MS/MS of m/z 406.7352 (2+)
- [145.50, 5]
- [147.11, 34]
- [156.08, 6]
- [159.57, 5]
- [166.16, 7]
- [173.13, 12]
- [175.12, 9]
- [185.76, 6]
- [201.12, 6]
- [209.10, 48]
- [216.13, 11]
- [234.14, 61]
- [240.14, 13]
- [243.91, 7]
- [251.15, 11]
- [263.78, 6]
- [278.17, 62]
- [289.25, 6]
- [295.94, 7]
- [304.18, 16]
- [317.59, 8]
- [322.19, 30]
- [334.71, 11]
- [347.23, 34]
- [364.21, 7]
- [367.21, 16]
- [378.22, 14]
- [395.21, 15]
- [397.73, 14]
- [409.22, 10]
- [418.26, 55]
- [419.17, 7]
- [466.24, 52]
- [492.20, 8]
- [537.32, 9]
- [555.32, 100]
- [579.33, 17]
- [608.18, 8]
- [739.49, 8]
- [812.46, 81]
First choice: TVHQLSK (prob. 80%); else AHKELSK (prob. 10%)
The fragments do not clearly separate these candidates.
Observed mass: 811.456 Da
What each peak is (top candidate): 147.11 (y1); 173.13 (a2); 201.12 (b2); 216.13 (y2-H2O); 234.14 (y2); 347.23 (y3); 397.73 (parent-H2O^2+); 466.24 (b4); 579.33 (b5); 812.46 (parent)

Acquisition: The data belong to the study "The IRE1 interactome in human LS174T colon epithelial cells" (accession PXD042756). The sample under study is from Homo sapiens. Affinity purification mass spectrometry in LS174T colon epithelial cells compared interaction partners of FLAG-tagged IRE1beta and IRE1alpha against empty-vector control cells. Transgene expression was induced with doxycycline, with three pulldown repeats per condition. Sample details: strain: LS174T; material: colon epithelial cell line. Digested with trypsin. Data were collected on Q Exactive. Fragments with a clear isotope pattern were recalculated as singly charged ions.